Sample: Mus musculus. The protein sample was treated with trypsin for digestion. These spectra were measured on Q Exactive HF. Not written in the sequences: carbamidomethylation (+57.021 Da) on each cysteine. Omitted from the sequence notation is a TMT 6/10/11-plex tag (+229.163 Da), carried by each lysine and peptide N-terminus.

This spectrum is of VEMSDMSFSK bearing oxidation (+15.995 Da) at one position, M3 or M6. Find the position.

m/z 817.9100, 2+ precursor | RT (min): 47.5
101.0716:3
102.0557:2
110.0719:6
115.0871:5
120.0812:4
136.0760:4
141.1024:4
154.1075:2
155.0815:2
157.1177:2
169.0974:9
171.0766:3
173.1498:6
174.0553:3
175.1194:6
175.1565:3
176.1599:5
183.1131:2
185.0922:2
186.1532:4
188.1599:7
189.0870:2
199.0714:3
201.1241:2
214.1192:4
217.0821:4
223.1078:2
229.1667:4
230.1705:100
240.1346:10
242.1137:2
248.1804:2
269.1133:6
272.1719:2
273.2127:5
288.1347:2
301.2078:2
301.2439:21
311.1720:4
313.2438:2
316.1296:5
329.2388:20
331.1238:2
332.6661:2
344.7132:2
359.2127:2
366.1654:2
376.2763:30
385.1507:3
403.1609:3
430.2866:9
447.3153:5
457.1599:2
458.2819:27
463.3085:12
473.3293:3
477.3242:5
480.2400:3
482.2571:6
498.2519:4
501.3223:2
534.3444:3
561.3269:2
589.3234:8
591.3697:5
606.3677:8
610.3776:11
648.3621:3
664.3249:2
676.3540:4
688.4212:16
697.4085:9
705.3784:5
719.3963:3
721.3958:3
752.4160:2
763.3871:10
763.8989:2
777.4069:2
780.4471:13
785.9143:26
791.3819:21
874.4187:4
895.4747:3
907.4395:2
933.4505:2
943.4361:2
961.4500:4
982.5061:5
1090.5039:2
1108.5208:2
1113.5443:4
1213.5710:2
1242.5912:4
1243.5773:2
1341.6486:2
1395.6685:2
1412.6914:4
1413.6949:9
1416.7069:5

The modified residue is M6: VEMSDM[Oxidation]SFSK. What is seen for b3+ at 589.3234, b4+ at 676.3540 and b5+ at 791.3819 fits M6 and does not fit M3.

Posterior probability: 90%
Ion assignments:
- y1+, 376.2763
- y2+, 463.3085
- y3+, 610.3776
- y4+, 697.4085
- y6++, 480.2400
- b1+, 329.2388
- b2+, 458.2819
- b3+, 589.3234
- b4+, 676.3540
- b5+, 791.3819
- y5-CH4SO+, 780.4471
- y6-CH4SO+, 895.4747
- y7-CH4SO+, 982.5061
- y8-CH4SO+, 1113.5443
- y9-CH4SO+, 1242.5912
- b6-CH4SO+, 874.4187
- b7-CH4SO+, 961.4500
- b8-CH4SO+, 1108.5208
- a1+, 301.2439
- a2+, 430.2866
- a3+, 561.3269
- a4+, 648.3621
- a5+, 763.3871
- parent-CH4SO++, 785.9143
- imm. E, 102.0557
- imm. F, 120.0812
- tag ion, 230.1705